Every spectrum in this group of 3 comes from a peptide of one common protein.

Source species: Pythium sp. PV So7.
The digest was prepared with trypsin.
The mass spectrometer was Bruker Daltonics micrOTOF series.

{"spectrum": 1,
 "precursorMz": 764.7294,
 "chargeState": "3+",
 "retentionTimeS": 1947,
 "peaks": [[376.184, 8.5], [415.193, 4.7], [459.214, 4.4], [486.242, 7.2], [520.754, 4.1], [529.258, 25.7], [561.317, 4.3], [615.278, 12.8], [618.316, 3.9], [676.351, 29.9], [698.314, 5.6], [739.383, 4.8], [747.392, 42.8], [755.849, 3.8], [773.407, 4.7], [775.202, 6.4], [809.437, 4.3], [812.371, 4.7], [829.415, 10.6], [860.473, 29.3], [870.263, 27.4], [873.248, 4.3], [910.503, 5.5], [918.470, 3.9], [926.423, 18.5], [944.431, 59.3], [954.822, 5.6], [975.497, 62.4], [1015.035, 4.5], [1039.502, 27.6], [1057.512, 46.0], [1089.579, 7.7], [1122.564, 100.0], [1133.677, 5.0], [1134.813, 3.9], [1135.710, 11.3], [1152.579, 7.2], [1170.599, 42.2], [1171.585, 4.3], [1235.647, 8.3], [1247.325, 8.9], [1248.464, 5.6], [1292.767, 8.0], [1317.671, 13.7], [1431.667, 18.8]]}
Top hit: QNATAETLDLLFDLADTAELK
Conf.: 0.99
What each peak is: y10 1122.564, y9 975.497, b9 944.431, b10 1057.512, y7 747.392, b11 1170.599, y6 676.351, y8 860.473, b10-H2O 1039.502, b9-H2O 926.423, b12 1317.671, b6 615.278, b8 829.415, LFD internal 376.184, y11 1235.647, b11-H2O 1152.579, b7-H2O 698.314, b8-NH3 812.371, b4 415.193, y5 561.317

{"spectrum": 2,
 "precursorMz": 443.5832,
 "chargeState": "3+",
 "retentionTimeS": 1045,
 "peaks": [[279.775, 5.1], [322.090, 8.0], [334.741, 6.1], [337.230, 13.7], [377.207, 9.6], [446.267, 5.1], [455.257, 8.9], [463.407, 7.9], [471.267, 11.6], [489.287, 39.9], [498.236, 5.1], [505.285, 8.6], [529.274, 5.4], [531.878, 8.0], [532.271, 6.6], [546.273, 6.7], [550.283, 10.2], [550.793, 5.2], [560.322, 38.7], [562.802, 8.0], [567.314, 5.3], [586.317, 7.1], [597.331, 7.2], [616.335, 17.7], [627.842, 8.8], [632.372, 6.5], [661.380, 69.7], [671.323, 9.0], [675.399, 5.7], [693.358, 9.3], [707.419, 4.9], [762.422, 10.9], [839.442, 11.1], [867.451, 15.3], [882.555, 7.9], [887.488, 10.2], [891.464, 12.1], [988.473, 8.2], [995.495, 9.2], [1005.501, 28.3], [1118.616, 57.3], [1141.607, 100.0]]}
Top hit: PLINETTAWKR
Conf.: 0.99
What each peak is: y5 661.380, y9 1118.616, y3 489.287, y4 560.322, y8 1005.501, y10++ 616.335, y7 891.464, y6 762.422, b5-NH3 550.283, y8-NH3 988.473, b5 567.314, y9-H2O++ 550.793

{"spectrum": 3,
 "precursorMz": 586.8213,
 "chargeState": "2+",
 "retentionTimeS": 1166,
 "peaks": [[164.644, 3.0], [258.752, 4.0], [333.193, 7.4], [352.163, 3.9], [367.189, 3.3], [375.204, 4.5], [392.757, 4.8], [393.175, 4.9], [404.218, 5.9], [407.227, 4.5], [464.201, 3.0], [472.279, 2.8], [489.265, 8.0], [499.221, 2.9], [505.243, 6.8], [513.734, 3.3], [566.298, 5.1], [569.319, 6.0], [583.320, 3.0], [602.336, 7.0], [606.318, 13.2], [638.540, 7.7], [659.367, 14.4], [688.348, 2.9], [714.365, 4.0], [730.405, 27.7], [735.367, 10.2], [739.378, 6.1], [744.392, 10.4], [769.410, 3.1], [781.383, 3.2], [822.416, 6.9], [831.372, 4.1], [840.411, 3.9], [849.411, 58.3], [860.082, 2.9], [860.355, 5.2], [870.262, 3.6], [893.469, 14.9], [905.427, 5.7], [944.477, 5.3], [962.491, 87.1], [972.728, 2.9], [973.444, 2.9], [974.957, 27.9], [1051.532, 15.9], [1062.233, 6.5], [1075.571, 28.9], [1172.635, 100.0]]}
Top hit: PLINETTAWK
Conf.: 0.99
What each peak is: precursor 1172.635, y8 962.491, y7 849.411, y9 1075.571, y5 606.318, y6 735.367, y2 333.193, y8-H2O 944.477, b7 769.410

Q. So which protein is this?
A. Glucose-6-phosphate isomerase (P43SY_000004, A0AAD5LV99, Pythium insidiosum).

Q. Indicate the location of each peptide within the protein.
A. PLINETTAWK (2-11), PLINETTAWKR (2-12), QNATAETLDLLFDLADTAELK (53-73).

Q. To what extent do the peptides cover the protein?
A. 32 of 558 residues covered (6%).